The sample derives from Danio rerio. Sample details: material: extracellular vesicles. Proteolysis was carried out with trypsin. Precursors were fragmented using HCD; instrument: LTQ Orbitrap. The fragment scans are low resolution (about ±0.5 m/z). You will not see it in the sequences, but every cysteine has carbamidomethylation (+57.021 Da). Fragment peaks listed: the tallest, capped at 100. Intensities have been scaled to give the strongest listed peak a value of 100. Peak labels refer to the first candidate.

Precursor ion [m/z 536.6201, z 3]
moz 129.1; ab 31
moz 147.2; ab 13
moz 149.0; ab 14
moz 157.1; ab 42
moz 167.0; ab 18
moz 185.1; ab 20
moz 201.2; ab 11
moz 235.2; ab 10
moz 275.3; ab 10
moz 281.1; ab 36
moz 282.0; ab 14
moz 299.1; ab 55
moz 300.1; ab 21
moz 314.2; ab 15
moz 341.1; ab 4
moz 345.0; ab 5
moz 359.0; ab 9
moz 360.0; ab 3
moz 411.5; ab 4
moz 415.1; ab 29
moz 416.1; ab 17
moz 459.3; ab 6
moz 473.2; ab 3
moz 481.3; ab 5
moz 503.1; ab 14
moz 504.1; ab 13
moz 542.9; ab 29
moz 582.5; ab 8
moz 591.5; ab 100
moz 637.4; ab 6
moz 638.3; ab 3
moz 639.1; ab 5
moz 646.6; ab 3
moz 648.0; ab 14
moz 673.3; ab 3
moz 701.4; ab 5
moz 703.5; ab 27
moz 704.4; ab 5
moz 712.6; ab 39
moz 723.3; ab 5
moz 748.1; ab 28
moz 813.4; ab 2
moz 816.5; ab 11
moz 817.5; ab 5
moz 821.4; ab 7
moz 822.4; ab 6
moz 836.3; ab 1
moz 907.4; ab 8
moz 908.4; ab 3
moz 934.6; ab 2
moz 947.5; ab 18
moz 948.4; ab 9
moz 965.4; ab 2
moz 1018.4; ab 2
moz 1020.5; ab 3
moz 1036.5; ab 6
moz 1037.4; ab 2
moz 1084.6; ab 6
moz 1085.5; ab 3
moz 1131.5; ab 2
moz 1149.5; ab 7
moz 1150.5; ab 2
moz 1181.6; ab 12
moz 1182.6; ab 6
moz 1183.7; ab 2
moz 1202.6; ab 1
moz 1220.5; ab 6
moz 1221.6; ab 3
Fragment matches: 147.2 (y(1) +K), 275.3 (y(2) +K), 459.3 (y(4) +AL), 701.4 (y(6) +IE), 816.5 (y(7) +D), 947.5 (y(8) +M), 1084.6 (y(9) +H), 542.9 (y(9)^2+), 1181.6 (y(10) +P), 591.5 (y(10)^2+), 648.0 (y(11)^2+ +L), 712.6 (y(12)^2+ +E), 748.1 (y(13)^2+ +A), 185.1 (b(2) +[Acetyl]-AA), 314.2 (b(3) +E), 907.4 (b(8)), 1020.5 (b(9) +I), 1149.5 (b(10) +E), 1220.5 (b(11) +A), 129.1 (y(1)-18), 703.5 (y(12)-18^2+), 167.0 (b(2)-18), 1131.5 (b(10)-18), 1202.6 (b(11)-18), 157.1 (a(2)), 817.5 (y(7) isotope), 908.4 (b(8) isotope), 948.4 (y(8) isotope), 1085.5 (y(9) isotope), 1150.5 (b(10) isotope), 1182.6 (y(10) isotope), 1221.6 (b(11) isotope)
Possible peptides:
1) [Acetyl]-AAELPHMDIEALKK | 80%
2) another sequence or form | 20%